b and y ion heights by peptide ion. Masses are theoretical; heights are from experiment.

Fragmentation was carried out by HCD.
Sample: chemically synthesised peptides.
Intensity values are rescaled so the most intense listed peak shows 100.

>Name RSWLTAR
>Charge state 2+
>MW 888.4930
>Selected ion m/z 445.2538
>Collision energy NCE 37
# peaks
175.119:100 <y1>,244.140:7 <b2>,
246.156:9 <y2>,322.679:4 <b5^2+>,
347.204:13 <y3>,430.220:20 <b3>,
460.288:22 <y4>,543.304:28 <b4>,
644.352:21 <b5>,646.367:31 <y5>,
715.389:16 <b6>,733.399:50 <y6>
END

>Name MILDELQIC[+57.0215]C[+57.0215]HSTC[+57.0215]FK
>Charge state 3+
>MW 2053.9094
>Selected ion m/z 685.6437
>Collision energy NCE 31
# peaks
147.113:33 <y1>,245.132:89 <b2>,
294.181:19 <y2>,358.216:8 <b3>,
454.212:16 <y3>,473.243:6 <b4>,
550.210:8 <y8^2+>,555.260:16 <y4>,
606.752:18 <y9^2+>,642.292:42 <y5>,
670.781:30 <y10^2+>,727.323:32 <y11^2+>,
779.350:23 <y6>,791.844:37 <y12^2+>,
849.358:56 <y13^2+>,905.900:100 <y14^2+>,
939.381:29 <y7>,962.442:12 <y15^2+>,
1099.412:94 <y8>,1212.496:69 <y9>,
1340.554:34 <y10>,1453.638:11 <y11>
END

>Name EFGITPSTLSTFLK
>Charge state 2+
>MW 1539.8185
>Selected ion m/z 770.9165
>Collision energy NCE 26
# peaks
147.113:11 <y1>,277.118:8 <b2>,
334.140:29 <b3>,497.284:12 <y9^2+>,
547.808:12 <y10^2+>,548.271:8 <b5>,
896.509:11 <y8>,993.562:100 <y9>,
1094.609:70 <y10>,1264.715:17 <y12>
END

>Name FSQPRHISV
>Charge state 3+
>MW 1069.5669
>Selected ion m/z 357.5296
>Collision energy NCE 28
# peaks
118.086:31 <y1>,205.118:42 <y2>,
235.108:4 <b2>,318.202:2 <y3>,
354.711:15 <y6^2+>,377.193:27 <b6^2+>,
433.735:2 <b7^2+>,455.261:3 <y4>,
462.257:20 <y8^2+>,477.251:3 <b8^2+>,
611.362:5 <y5>,616.320:14 <b5>,
708.415:100 <y6>,753.379:32 <b6>
END

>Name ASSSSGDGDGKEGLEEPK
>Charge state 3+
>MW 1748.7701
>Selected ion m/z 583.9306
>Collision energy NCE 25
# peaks
147.113:2 <y1>,159.076:26 <b2>,
244.166:11 <y2>,246.108:1 <b3>,
333.140:2 <b4>,373.208:1 <y3>,
420.173:1 <b5>,493.761:10 <y9^2+>,
568.229:1 <b13^2+>,579.786:11 <y11^2+>,
637.299:4 <y12^2+>,665.810:26 <y13^2+>,
672.356:3 <y6>,709.326:42 <y14^2+>,
752.842:44 <y15^2+>,796.358:100 <y16^2+>,
801.399:3 <y7>,839.874:18 <y17^2+>,
986.515:1 <y9>,1158.564:1 <y11>
END

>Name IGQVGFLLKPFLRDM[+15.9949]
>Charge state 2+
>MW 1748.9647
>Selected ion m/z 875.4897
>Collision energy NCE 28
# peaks
171.113:4 <b2>,281.080:1 <y2>,
299.171:54 <b3>,398.240:10 <b4>,
437.181:6 <y3>,455.261:5 <b5>,
461.744:1 <y7^2+>,518.286:1 <y8^2+>,
550.265:3 <y4>,574.828:1 <y9^2+>,
602.330:17 <b6>,648.363:5 <y10^2+>,
676.873:15 <y11^2+>,697.334:2 <y5>,
715.414:19 <b7>,726.408:13 <y12^2+>,
735.453:4 <b13^2+>,790.437:5 <y13^2+>,
792.967:8 <b14^2+>,794.387:100 <y6>,
818.948:13 <y14^2+>,828.498:10 <b8>,
922.482:41 <y7>,956.593:5 <b9>,
1035.566:33 <y8>,1148.650:19 <y9>,
1295.718:8 <y10>,1313.798:1 <b12>,
1352.740:23 <y11>,1451.808:5 <y12>
END

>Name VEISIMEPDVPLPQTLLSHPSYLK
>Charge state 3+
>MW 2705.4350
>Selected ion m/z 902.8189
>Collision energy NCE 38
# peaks
147.113:7 <y1>,229.118:100 <b2>,
260.197:6 <y2>,342.202:16 <b3>,
423.260:3 <y3>,429.234:16 <b4>,
510.292:6 <y4>,607.345:45 <y5>,
643.859:1 <y11^2+>,673.359:2 <b6>,
692.385:26 <y12^2+>,744.404:15 <y6>,
748.927:2 <y13^2+>,797.454:6 <y14^2+>,
802.401:2 <b7>,831.436:19 <y7>,
846.988:1 <y15^2+>,899.454:2 <b8>,
944.520:14 <y8>,1057.604:6 <y9>,
1158.652:14 <y10>,1210.602:1 <b11>,
1286.710:3 <y11>,1383.763:47 <y12>,
1496.847:5 <y13>,1593.900:23 <y14>
END

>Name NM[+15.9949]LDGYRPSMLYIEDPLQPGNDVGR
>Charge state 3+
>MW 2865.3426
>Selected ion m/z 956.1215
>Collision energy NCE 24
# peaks
175.119:5 <y1>,232.140:3 <y2>,
262.086:7 <b2>,357.680:9 <y7^2+>,
446.236:3 <y4>,526.778:25 <y10^2+>,
584.291:5 <y11^2+>,591.258:4 <b10^2+>,
647.800:13 <b11^2+>,714.353:91 <y7>,
729.331:23 <b12^2+>,785.873:9 <b13^2+>,
842.411:15 <y8>,843.428:5 <y15^2+>,
850.395:10 <b14^2+>,866.383:7 <b7>,
907.908:18 <b15^2+>,955.496:100 <y9>,
1012.976:4 <b17^2+>,1052.548:32 <y10>,
1077.006:15 <b18^2+>,1167.575:13 <y11>,
1181.508:2 <b10>,1189.084:5 <y21^2+>,
1294.592:7 <b11>,1296.618:10 <y12>,
1303.139:5 <y23^2+>,1409.702:4 <y13>,
1457.655:9 <b12>,1570.739:4 <b13>,
1572.765:2 <y14>,1699.782:3 <b14>,
1814.809:14 <b15>
END

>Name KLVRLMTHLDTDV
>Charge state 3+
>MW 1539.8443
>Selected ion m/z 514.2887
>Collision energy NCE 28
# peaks
118.086:75 <y1>,233.113:17 <y2>,
242.186:5 <b2>,334.161:3 <y3>,
490.297:11 <b8^2+>,546.839:15 <b9^2+>,
604.353:29 <b10^2+>,650.340:4 <y11^2+>,
654.876:16 <b11^2+>,706.882:15 <y12^2+>,
712.390:100 <b12^2+>
END

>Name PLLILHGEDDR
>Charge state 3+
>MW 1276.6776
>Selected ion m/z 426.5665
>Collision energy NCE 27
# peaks
175.119:23 <y1>,211.144:35 <b2>,
290.146:42 <y2>,324.228:13 <b3>,
344.231:10 <b6^2+>,364.652:55 <y6^2+>,
421.194:41 <y7^2+>,437.312:11 <b4>,
477.736:30 <y8^2+>,494.777:7 <b9^2+>,
534.278:100 <y9^2+>,590.820:71 <y10^2+>,
591.237:58 <y5>,728.296:27 <y6>,
841.380:29 <y7>,954.464:6 <y8>
END

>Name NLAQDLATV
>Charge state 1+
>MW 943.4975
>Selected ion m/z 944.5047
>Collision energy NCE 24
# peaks
228.134:17 <b2>,299.171:13 <b3>,
403.255:2 <y4>,427.230:15 <b4>,
518.282:3 <y5>,542.257:35 <b5>,
646.341:17 <y6>,655.341:69 <b6>,
717.378:12 <y7>,726.378:100 <b7>,
827.426:65 <b8>,830.462:3 <y8>
END

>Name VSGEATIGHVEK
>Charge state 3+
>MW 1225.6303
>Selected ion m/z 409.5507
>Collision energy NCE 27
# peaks
147.113:19 <y1>,187.108:33 <b2>,
256.645:2 <y4^2+>,276.155:16 <y2>,
285.156:3 <y5^2+>,341.698:7 <y6^2+>,
373.172:1 <b4>,375.224:16 <y3>,
392.222:12 <y7^2+>,427.740:28 <y8^2+>,
492.261:10 <y9^2+>,512.283:18 <y4>,
520.772:33 <y10^2+>,545.257:2 <b6>,
564.288:64 <y11^2+>,569.304:100 <y5>,
682.388:62 <y6>,783.436:80 <y7>,
852.421:6 <b9>,854.473:72 <y8>,
983.516:7 <y9>,1040.537:2 <y10>
END

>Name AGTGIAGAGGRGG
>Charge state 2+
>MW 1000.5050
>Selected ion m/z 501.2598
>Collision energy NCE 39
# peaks
129.066:5 <b2>,133.061:1 <y2>,
230.114:5 <b3>,237.625:1 <y6^2+>,
287.135:12 <b4>,289.162:1 <y3>,
301.654:1 <y8^2+>,346.183:3 <y4>,
400.219:3 <b5>,403.205:16 <y5>,
471.256:1 <b6>,474.242:11 <y6>,
531.263:65 <y7>,602.300:100 <y8>,
715.385:10 <y9>,772.406:13 <y10>,
873.454:1 <y11>,930.475:1 <y12>
END

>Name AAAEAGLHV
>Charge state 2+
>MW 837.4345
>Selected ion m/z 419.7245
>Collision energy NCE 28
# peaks
118.086:8 <y1>,143.081:81 <b2>,
214.119:17 <b3>,255.145:67 <y2>,
343.161:4 <b4>,348.687:4 <y7^2+>,
368.229:6 <y3>,425.251:18 <y4>,
496.288:72 <y5>,625.330:42 <y6>,
696.367:100 <y7>,767.405:14 <y8>
END